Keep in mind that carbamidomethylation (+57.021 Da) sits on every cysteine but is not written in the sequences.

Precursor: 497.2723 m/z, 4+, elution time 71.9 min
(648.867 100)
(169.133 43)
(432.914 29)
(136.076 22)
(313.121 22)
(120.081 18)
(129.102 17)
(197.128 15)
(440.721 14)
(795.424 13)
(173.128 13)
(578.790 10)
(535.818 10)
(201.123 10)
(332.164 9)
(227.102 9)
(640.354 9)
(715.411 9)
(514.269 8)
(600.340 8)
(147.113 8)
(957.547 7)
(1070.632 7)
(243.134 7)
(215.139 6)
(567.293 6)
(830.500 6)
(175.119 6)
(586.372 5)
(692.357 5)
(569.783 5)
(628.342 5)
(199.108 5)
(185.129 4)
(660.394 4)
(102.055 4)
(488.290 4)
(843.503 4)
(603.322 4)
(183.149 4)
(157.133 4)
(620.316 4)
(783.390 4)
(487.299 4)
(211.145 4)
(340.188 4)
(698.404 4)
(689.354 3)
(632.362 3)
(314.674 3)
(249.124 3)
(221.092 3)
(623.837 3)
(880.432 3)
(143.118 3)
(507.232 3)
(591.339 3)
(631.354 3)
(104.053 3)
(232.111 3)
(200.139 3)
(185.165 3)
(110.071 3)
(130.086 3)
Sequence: KLSPENAAIYASLPEGVAR
Certainty: 0.60
Measured neutral mass: 1985.060 Da
Peak labels:
175.119 → y1
628.342 → y6
314.674 → y6++
623.837 → y12++
514.269 → y5-NH3
102.055 → imm(E)
136.076 → imm(Y)

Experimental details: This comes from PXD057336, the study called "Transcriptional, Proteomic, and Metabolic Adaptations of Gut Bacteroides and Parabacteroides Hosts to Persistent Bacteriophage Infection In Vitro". enzyme=trypsin. Precursors were fragmented using HCD; instrument: Orbitrap Exploris 480.